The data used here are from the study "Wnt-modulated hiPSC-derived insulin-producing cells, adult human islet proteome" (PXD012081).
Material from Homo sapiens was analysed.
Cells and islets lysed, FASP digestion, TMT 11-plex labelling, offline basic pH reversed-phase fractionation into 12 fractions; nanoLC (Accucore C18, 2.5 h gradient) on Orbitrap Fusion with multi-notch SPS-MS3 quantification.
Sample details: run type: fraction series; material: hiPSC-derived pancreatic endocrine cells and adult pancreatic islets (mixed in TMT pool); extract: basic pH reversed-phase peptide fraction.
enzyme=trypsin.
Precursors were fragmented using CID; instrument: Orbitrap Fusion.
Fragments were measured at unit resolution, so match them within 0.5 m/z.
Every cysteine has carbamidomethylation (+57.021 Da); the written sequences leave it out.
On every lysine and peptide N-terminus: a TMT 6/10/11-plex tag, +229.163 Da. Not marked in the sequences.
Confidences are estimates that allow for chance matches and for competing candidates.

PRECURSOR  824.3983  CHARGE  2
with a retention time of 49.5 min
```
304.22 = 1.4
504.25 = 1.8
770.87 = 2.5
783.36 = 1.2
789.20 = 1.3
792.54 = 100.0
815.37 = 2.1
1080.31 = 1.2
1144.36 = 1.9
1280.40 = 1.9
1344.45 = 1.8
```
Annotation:
| m/z | ion |
|---|---|
| 304.22 | y2 +ER |
| 504.25 | y4 +AE |
Putative peptide: YFQM[Oxidation]SLEAEER
Conf.: 0.90
Modifications: oxidation on M4; Precursor error: +0.4 ppm; Explained intensity: 3%; Cleavages seen: 2 of 10; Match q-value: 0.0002; Source protein: Laminin subunit beta-1 (LAMB1, P07942); Organism: Homo sapiens